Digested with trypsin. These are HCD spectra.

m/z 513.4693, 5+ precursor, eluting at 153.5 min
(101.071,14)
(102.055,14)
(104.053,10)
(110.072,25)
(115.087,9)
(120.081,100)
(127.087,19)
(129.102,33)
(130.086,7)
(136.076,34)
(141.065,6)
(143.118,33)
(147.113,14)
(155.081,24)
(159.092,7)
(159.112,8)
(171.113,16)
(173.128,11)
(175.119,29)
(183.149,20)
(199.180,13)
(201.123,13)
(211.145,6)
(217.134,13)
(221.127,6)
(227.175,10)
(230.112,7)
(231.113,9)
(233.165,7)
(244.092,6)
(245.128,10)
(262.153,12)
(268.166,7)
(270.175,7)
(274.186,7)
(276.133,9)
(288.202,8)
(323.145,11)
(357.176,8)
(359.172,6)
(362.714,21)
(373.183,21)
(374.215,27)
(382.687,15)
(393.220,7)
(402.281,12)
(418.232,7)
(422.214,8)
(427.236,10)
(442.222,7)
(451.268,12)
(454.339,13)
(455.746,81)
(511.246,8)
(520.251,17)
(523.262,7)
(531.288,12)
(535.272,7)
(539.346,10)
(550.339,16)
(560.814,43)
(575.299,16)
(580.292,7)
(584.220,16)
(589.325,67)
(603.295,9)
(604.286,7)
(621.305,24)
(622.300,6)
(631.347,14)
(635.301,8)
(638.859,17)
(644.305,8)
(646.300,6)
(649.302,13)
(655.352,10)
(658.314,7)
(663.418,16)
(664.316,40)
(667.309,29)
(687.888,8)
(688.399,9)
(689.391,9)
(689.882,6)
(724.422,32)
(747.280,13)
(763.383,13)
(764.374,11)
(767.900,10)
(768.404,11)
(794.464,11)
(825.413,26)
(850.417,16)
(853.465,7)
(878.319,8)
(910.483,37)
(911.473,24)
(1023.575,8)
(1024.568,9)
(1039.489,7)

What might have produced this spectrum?
  GQHVTGSPFQFTVGPLGEGGAHKVR, probability 99%

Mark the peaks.
- y1, 175.119
- y2, 274.186
- y3, 402.281
- y4, 539.346
- y4++, 270.175
- y7, 724.422
- y7++, 362.714
- y8, 853.465
- y8++, 427.236
- y9, 910.483
- y9++, 455.746
- y10, 1023.575
- y11++, 560.814
- y11+++, 374.215
- y12++, 589.325
- y12+++, 393.220
- y13++, 638.859
- y14++, 689.391
- b3, 323.145
- b4, 422.214
- b5, 523.262
- b6, 580.292
- b7, 667.309
- b8, 764.374
- b8++, 382.687
- b10, 1039.489
- b10++, 520.251
- b12++, 644.305
- y8-H2O++, 418.232
- b7-H2O, 649.302
- b10-H2O++, 511.246
- b12-H2O++, 635.301
- internal-GP-CO, 127.087
- internal-LG-CO, 143.118
- internal-GP, 155.081
- internal-LG, 171.113
- internal-VT-CO, 173.128
- internal-PL-CO, 183.149
- internal-VT, 201.123
- internal-PL, 211.145
- internal-PF-CO, 217.134
- internal-GEG, 244.092
- internal-PF, 245.128
- internal-GPL, 268.166
- internal-FQ, 276.133
- internal-LGEG, 357.176
- internal-PFQFT, 621.305
- Q immonium, 101.071
- E immonium, 102.055
- H immonium, 110.072
- F immonium, 120.081

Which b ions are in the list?
b3, b4, b5, b6, b7, b8, b10 and b12.